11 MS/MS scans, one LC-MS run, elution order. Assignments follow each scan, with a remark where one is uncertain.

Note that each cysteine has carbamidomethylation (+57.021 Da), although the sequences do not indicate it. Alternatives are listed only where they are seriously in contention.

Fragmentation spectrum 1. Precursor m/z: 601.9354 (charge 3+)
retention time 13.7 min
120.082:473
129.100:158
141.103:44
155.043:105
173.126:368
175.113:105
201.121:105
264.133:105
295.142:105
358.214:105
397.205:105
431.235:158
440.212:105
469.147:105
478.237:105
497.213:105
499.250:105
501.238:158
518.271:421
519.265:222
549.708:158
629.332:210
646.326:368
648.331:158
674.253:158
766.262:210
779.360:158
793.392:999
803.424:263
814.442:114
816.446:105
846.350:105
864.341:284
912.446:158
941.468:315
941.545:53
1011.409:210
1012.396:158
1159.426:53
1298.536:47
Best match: CSNKDCVFFQSQQR (fairly confident)
Matched peaks:
* 431.235 = y3
* 518.271 = y4
* 646.326 = y5
* 793.392 = y6
* 397.205 = y6^2
* 864.341 = b7
* 1011.409 = b8
* 501.238 = y4-NH3
* 120.082 = imm. F

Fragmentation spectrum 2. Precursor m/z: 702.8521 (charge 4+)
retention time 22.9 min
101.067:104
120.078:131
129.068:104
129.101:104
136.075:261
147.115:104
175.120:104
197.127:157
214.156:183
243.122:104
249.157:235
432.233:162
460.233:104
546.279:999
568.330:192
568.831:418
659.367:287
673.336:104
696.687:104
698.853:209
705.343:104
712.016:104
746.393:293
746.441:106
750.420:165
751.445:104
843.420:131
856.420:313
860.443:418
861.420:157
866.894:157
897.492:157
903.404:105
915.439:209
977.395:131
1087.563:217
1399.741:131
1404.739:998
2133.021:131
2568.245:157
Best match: QIFGDKEFNDKYHVGAVNSINWAR (fairly confident)
Matched peaks:
* 175.120 = y1
* 432.233 = y3
* 546.279 = y4
* 659.367 = y5
* 746.393 = y6
* 860.443 = y7
* 1087.563 = y10
* 856.420 = y22^3
* 861.420 = b14^2
* 843.420 = y7-NH3
* 2133.021 = b19-NH3
* 214.156 = a2
* 136.075 = imm. Y

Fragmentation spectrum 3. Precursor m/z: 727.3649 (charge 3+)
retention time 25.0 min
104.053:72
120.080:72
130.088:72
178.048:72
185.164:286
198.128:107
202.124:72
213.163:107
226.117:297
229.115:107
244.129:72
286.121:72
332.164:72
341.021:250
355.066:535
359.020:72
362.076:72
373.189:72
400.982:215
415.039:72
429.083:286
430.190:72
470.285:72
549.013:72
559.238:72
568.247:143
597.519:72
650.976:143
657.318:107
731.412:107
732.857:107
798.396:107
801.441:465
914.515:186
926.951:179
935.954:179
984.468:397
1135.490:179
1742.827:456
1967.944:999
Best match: VIPQFMLQGGDFTRGNGTGGK (fairly confident)
Matched peaks:
* 732.857 = y15^2
* 798.396 = y16^2
* 1742.827 = y17
* 935.954 = y18^2
* 1967.944 = y19
* 984.468 = y19^2
* 213.163 = b2
* 130.088 = y1-NH3
* 244.129 = y3-NH3
* 926.951 = y18-H2O^2
* 185.164 = a2
* 373.189 = internal PQF
* 104.053 = imm. M
* 120.080 = imm. F

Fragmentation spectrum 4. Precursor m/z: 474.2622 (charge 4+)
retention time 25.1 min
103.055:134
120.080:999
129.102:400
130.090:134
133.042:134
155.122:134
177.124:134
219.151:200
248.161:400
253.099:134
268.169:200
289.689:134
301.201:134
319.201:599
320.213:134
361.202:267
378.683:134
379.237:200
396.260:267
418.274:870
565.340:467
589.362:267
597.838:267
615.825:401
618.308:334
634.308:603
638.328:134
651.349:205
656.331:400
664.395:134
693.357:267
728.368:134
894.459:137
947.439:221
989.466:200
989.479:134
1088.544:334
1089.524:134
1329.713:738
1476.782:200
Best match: KIPGLCERFEVFVATK (fairly confident)
Matched peaks:
* 248.161 = y2
* 319.201 = y3
* 418.274 = y4
* 565.340 = y5
* 693.357 = y11^2
* 396.260 = b4
* 615.825 = b10^2
* 1329.713 = b11
* 1476.782 = b12
* 130.090 = y1-NH3
* 379.237 = b4-NH3
* 268.169 = internal IPG
* 120.080 = imm. F

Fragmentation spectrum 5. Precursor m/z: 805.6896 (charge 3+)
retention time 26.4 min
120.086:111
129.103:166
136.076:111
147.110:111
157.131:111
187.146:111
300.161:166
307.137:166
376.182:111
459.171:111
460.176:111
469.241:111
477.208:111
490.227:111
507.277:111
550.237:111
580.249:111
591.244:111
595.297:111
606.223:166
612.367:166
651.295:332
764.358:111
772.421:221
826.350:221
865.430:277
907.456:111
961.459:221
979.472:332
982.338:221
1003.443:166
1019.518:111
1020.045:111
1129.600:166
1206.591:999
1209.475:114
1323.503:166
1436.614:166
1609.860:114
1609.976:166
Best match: EGICGSCAM(ox)NIGGINTLACLCK (fairly confident)
Matched peaks:
* 147.110 = y1
* 580.249 = y4
* 651.295 = y5
* 865.430 = y7
* 979.472 = y8
* 1206.591 = y11
* 300.161 = b3
* 982.338 = b9
* 1209.475 = b11
* 1323.503 = b13
* 1436.614 = b14
* 129.103 = y1-H2O
* 961.459 = y8-H2O
* 595.297 = y11-NH3^2

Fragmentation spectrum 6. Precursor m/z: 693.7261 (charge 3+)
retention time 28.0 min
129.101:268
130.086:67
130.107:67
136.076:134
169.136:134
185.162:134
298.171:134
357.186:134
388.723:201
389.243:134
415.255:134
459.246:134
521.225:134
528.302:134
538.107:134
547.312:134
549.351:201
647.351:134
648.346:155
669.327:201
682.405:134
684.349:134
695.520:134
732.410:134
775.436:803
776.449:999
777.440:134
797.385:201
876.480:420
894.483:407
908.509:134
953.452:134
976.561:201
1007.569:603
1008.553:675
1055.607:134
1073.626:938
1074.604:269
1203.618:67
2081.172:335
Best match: GLADKVYFLPVTPEFVRK (fairly confident)
Matched peaks:
* 549.351 = y4
* 775.436 = y6
* 876.480 = y7
* 894.483 = b8
* 1007.569 = b9
* 129.101 = y1-H2O
* 130.086 = y1-NH3
* 1055.607 = y9-NH3
* 528.302 = y9-NH3^2
* 136.076 = imm. Y

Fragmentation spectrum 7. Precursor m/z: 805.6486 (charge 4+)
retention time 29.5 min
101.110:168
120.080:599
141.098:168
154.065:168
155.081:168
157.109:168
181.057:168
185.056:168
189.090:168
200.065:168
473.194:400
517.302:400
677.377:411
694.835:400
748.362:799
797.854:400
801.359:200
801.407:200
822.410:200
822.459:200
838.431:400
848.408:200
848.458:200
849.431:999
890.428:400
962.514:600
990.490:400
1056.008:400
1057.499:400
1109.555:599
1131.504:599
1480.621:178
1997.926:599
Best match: NKLSLHEPYTVEGVEADDLM(ox)LTACLAASR (fairly confident)
Matched peaks:
* 517.302 = y5
* 748.362 = y7
* 849.431 = y8
* 962.514 = y9
* 1109.555 = y10
* 822.459 = b7
* 1997.926 = b18
* 1056.008 = b19^2
* 848.408 = b23^3
* 990.490 = b18-H2O^2

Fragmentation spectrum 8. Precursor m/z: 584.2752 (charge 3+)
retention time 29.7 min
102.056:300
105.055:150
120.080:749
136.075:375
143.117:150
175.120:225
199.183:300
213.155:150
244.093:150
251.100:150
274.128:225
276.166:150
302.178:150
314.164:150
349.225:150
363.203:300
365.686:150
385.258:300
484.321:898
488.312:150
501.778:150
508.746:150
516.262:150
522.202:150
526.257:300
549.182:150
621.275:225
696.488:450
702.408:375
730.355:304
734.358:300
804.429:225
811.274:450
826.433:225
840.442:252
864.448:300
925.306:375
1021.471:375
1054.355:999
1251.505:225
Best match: LISWYDNEFGYSTR (fairly confident)
Matched peaks:
* 175.120 = y1
* 276.166 = y2
* 363.203 = y3
* 526.257 = y4
* 730.355 = y6
* 365.686 = y6^2
* 1251.505 = y10
* 1021.471 = b8
* 199.183 = a2
* 102.056 = imm. E
* 120.080 = imm. F
* 136.075 = imm. Y

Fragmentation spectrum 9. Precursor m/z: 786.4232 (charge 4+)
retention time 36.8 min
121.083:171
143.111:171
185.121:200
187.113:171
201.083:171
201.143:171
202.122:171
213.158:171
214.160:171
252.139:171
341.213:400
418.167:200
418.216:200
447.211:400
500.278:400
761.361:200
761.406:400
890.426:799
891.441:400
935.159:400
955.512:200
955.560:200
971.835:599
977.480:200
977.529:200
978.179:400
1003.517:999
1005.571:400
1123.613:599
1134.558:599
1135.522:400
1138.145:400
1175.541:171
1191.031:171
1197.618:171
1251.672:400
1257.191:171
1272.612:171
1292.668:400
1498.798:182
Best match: VLQSVVDQISKGEDKLIGVMIESNINEGK (tentative)
Matched peaks:
* 890.426 = y8
* 1003.517 = y9
* 1134.558 = y10
* 977.529 = y27^3
* 213.158 = b2
* 341.213 = b3
* 1498.798 = b14
* 955.560 = b18^2
* 187.113 = y2-NH3
* 1272.612 = y12-H2O

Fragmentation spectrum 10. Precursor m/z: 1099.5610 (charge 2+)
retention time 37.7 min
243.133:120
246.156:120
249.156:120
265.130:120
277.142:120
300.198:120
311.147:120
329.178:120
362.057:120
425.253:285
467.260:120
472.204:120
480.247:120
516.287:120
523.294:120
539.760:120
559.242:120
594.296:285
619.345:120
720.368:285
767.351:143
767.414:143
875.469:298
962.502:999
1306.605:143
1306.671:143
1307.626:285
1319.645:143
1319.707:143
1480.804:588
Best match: IYFVEDIENLSPLANAYAR (fairly confident)
Matched peaks:
* 246.156 = y2
* 594.296 = y5
* 875.469 = y8
* 962.502 = y9
* 523.294 = b4
* 767.351 = b6
* 1306.605 = b11-NH3
* 249.156 = a2
* 467.260 = internal PLANA
* 472.204 = internal DIEN

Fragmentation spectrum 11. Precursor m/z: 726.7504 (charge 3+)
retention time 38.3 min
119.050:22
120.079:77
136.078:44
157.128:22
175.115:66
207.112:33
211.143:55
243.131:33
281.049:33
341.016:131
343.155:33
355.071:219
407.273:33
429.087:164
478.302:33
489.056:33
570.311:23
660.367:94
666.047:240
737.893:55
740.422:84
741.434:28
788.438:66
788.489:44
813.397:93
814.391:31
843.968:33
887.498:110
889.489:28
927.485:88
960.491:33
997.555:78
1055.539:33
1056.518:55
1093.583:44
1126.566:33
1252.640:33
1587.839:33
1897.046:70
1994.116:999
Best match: LAPPLVISEEDLLKGVESIR (fairly confident)
Matched peaks:
* 660.367 = y6
* 737.893 = y13^2
* 1587.839 = y14
* 843.968 = y15^2
* 1897.046 = y17
* 1994.116 = y18
* 997.555 = y18^2
* 788.438 = b15^2
* 211.143 = internal PL

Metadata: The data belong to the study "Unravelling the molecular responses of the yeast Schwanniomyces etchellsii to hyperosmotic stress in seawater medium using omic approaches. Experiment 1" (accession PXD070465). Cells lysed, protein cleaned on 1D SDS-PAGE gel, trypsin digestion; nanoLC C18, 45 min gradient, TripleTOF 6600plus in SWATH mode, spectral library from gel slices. Protease used: trypsin. Measurements were performed with TripleTOF 6600+ as the instrument.